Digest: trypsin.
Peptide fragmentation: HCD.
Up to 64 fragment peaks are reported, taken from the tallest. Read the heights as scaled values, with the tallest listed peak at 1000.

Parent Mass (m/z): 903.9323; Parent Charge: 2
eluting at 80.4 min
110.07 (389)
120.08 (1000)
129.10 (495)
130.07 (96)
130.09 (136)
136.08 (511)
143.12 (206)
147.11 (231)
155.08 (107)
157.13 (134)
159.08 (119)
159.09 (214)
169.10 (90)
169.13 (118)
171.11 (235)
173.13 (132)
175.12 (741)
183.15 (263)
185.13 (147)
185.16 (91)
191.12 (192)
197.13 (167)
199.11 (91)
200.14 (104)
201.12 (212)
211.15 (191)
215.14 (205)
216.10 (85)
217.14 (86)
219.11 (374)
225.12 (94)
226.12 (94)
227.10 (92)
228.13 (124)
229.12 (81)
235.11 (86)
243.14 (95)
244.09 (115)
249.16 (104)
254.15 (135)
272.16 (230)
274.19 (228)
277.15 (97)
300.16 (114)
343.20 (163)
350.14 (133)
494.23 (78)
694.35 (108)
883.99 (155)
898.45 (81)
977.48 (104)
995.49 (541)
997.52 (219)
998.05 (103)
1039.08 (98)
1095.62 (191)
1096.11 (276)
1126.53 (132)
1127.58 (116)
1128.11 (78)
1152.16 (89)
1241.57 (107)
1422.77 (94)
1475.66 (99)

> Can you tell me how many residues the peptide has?
Peptide length = 16 residues.

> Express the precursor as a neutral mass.
The neutral mass is 1805.850 Da, from (m/z − 1.00728) × 2.

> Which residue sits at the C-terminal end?
Lysine, written K.

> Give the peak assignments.
* 147.11 = y1+
* 494.23 = y4+
* 694.35 = y6+
* 898.45 = y8+
* 995.49 = y9+
* 1126.53 = y10+
* 1241.57 = y11+
* 1475.66 = y13+
* 219.11 = b2+
* 129.10 = y1-H2O+
* 130.09 = y1-NH3+
* 977.48 = y9-H2O+
* 191.12 = a2+
* 254.15 = int ALS-H2O
* 272.16 = int ALS
* 350.14 = int SFD
* 120.08 = imm. F

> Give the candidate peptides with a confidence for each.
#1 FALSFDMPGFSLESMK, probability 90%

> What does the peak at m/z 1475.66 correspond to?
m/z 1475.66 is labelled y13+, which refers to the last 13 residues (SFDMPGFSLESMK), charge 1+.